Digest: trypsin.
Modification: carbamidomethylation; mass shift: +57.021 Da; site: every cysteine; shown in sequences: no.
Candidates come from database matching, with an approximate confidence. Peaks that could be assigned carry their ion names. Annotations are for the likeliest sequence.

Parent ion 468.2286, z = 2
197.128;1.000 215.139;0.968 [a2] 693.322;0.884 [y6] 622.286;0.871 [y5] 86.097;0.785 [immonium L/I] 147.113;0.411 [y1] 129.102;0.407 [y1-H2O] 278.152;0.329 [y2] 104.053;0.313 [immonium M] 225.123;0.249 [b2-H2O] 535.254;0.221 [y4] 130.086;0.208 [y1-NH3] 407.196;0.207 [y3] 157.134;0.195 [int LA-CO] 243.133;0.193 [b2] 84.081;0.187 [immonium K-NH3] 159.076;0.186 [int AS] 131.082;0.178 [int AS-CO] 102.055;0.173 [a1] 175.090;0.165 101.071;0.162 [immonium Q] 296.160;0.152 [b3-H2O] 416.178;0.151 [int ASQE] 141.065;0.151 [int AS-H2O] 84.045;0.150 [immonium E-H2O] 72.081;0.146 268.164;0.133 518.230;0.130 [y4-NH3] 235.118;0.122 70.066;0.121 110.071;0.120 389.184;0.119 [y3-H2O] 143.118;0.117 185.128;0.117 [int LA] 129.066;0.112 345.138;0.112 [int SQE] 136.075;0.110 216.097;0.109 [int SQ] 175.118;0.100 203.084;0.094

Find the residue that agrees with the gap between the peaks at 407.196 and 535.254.
The spacing of 128.058 matches glutamine (Q), whose residue mass is 128.059.

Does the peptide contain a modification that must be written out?
No, there is none to report.

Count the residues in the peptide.
The peptide is 8 residues long.

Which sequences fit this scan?
1) ELASQEMK (confidence 0.99)

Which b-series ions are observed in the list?
b2.

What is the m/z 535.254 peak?
At m/z 535.254 the ion is y4, which denotes the last 4 residues (QEMK), charge 1+.

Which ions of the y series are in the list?
y1, y2, y3, y4, y5 and y6.

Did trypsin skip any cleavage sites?
Count: 0.